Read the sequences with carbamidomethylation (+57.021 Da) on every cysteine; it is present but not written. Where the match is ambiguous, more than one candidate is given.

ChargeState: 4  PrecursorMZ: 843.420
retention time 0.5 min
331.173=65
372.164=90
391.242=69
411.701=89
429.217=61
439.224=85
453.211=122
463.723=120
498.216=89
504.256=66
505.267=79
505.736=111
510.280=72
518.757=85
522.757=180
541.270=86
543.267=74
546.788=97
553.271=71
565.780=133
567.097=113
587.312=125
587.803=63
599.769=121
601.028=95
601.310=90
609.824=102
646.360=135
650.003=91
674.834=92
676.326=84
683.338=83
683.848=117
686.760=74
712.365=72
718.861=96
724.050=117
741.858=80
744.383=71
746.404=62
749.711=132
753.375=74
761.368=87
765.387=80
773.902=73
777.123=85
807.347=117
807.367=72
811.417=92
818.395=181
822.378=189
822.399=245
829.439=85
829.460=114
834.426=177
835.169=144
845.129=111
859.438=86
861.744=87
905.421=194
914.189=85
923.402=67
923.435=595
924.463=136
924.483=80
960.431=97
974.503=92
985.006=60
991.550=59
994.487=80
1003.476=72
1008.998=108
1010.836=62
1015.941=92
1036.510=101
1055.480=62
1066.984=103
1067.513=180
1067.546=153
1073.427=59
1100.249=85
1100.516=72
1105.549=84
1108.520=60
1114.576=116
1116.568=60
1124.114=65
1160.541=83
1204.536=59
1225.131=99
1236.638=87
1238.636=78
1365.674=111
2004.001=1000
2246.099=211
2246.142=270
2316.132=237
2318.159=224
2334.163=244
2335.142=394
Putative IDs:
  FREAGNFTISLEGTEGLFSN[Deamidated]GQAIYLYDKK as its M+1 isotope [80%]
  anything else [20%]
Fragment matches:
m/z 923.435: b(8)
m/z 822.399: b(7)
m/z 2334.163: y(21)
m/z 2316.132: y(21)-H2O
m/z 905.421: b(8)-H2O
m/z 818.395: b(15)-NH3^2
m/z 1067.513: y(19)^2
m/z 749.711: y(20)^3
m/z 453.211: b(8)-H2O^2
m/z 1365.674: b(12)
m/z 609.824: b(11)-H2O^2
m/z 1036.510: b(9)
m/z 674.834: b(12)-NH3^2
m/z 974.503: y(17)^2
m/z 650.003: y(17)^3
m/z 411.701: b(7)^2
m/z 1236.638: b(11)
m/z 859.438: y(15)^2
m/z 518.757: b(9)^2
m/z 829.439: y(6)
m/z 1105.549: b(10)-H2O
m/z 683.338: b(12)^2
m/z 765.387: y(13)-H2O^2
m/z 994.487: y(18)-NH3^2
m/z 543.267: b(5)-H2O
m/z 753.375: b(14)-H2O^2
m/z 553.271: b(10)-H2O^2
m/z 504.256: b(4)

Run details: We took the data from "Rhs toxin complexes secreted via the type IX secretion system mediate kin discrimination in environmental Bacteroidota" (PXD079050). Sample source (organism): Chryseobacterium nematophagum. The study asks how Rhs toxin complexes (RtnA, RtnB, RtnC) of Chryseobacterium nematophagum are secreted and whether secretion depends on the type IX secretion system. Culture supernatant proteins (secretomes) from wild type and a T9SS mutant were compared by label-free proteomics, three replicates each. Recorded for this sample: material: culture supernatant (secreted proteins); genotype: wild type; time: overnight culture; extract: TCA precipitation. The protein sample was treated with trypsin for digestion. Analysis was carried out on timsTOF HT.